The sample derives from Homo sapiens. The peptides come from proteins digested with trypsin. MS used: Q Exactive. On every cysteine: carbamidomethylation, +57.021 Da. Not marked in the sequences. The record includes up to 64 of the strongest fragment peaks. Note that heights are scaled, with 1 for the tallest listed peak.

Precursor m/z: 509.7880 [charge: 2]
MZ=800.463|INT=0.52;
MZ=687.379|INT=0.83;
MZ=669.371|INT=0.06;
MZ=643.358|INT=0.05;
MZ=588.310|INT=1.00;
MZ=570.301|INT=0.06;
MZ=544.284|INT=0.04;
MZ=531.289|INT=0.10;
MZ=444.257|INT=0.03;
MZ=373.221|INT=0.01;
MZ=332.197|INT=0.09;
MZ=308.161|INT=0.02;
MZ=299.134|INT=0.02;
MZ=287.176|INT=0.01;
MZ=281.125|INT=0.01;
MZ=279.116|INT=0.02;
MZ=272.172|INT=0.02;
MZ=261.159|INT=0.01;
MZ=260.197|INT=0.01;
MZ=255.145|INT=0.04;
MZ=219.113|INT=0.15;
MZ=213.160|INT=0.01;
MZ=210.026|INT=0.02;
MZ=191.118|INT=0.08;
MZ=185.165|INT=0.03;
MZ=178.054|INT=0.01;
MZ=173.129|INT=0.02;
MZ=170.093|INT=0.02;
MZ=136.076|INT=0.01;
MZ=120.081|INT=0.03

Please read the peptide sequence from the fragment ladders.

Charge 2+ and m/z 509.7880 put the neutral mass of the precursor at 1017.561 Da.

Beginning at water plus a proton (19.018), read the y ions from the C-terminus:
y2 272.172: +253.154 = possibly P + R (order not shown)
y3 373.221: +101.049 = T
y4 444.257: +71.036 = A
y5 531.289: +87.032 = S
y6 588.310: +57.021 = G
y7 687.379: +99.069 = V
y8 800.463: +113.084 = L/I
End of the y ladder to MH+: 218.11 = possibly A + F (order not shown)

From the N-terminus, the b series, with one proton (1.007) as its origin:
b2 219.113: +218.106 = possibly A + F (order not shown)
b3 332.197: +113.084 = L/I

Sequence with mass gaps: [218.106 Da]LVGSAT[253.154 Da]. Any L could be I.

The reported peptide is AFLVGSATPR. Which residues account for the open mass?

218.106: AF, 218.106 by calculation
253.154: PR, 253.154 by calculation
Calculated mass 1017.561 Da; observed 1017.561 Da.

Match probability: 99%
Fragment matches: F immonium at 120.08, internal LV-CO at 185.17, a2 at 191.12, internal LV at 213.16, b2 at 219.11, y2-NH3 at 255.15, internal FL at 261.16, y2 at 272.17, b3 at 332.20, y3 at 373.22, y4 at 444.26, y5 at 531.29, y6-H2O at 570.30, y6 at 588.31, y7-H2O at 669.37, y7 at 687.38, y8 at 800.46